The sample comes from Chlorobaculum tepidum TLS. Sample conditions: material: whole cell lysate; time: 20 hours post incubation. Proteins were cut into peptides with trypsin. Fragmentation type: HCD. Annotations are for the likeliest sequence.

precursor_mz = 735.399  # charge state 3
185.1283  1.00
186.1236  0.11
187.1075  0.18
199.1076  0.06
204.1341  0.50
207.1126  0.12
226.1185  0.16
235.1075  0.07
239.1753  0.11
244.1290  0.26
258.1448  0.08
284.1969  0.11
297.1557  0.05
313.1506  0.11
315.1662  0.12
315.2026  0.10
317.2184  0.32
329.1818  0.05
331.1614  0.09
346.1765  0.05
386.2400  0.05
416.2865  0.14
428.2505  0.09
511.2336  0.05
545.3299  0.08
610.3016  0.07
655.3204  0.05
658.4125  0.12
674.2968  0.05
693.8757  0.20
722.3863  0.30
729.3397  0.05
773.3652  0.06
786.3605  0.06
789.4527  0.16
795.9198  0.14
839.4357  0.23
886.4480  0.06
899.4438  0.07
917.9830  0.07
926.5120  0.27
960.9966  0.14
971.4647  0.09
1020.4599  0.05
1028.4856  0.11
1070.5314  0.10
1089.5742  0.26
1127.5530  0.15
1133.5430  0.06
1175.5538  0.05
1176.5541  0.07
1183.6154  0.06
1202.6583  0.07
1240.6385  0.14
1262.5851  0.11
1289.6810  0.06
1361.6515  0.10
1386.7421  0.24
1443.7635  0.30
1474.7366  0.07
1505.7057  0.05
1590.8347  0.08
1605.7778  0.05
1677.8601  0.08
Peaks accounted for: b2+ (185.1283); y2+ (204.1341); y3+ (317.2184); y13+ (1443.7635); y13++ (722.3863); y8+ (926.5120); internal-VSG (244.1290); y9+ (1089.5742); y12+ (1386.7421); y15++ (839.4357); y12++ (693.8757); y2-NH3+ (187.1075); y7+ (789.4527); internal-VSG-H2O (226.1185); y18++ (960.9966); y4+ (416.2865); y14++ (795.9198); y6+ (658.4125); internal-SF-CO (207.1126); internal-AVSG (315.1662); b3+ (284.1969); y2-H2O+ (186.1236); b5+ (428.2505); internal-SGVS (331.1614); y15+ (1677.8601); y14+ (1590.8347); y5+ (545.3299); internal-AVS (258.1448); y10+ (1202.6583); internal-SF (235.1075); y11+ (1289.6810); internal-HMLE (511.2336); internal-PSLYHM (729.3397)
Best match: IAVSGVSFGPSLYHMLEVLGK
Confidence: almost certain
Molecular formula: C102H162N24O28S; Calculated monoisotopic mass: 2203.1711 Da; Intensity explained: 73%; Bonds covered: 17 of 20; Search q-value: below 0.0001; Organism: Chlorobaculum tepidum; Neutral mass: 2203.175 Da; Order not fixed by the main ion series: I1-A2, S4-G5, G20-K21